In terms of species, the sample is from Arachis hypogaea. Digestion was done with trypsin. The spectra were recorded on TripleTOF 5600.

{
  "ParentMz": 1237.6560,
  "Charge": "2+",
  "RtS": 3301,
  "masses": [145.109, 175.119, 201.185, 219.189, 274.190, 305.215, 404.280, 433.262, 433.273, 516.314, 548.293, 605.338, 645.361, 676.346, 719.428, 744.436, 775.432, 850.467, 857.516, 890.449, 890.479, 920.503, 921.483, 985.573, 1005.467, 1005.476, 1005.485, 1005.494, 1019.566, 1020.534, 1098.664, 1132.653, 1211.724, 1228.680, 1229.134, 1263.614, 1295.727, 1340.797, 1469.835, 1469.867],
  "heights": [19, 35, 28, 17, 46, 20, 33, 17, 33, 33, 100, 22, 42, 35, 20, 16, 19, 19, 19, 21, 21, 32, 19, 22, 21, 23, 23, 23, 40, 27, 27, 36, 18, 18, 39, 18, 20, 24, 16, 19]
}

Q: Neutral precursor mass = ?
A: 2473.297 Da, obtained as 2 × (m/z − 1.00728).

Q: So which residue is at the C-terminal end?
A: R, arginine.

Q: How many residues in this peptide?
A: 18 residues in total.

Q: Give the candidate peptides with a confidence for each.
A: {"[iTRAQ8plex]-QDQVDDEELLQLVELEVR": "confident"}

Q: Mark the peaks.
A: 175.119 (y1), 274.190 (y2), 305.215 (cleaved tag), 433.273 (b1), 516.314 (y4), 548.293 (b2), 645.361 (y5), 676.346 (b3), 744.436 (y6), 775.432 (b4), 857.516 (y7), 890.449 (b5), 985.573 (y8), 1005.476 (b6), 1098.664 (y9), 1211.724 (y10), 1229.134 (parent-NH3^2+), 1340.797 (y11), 1469.835 (y12)

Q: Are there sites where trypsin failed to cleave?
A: The peptide contains none.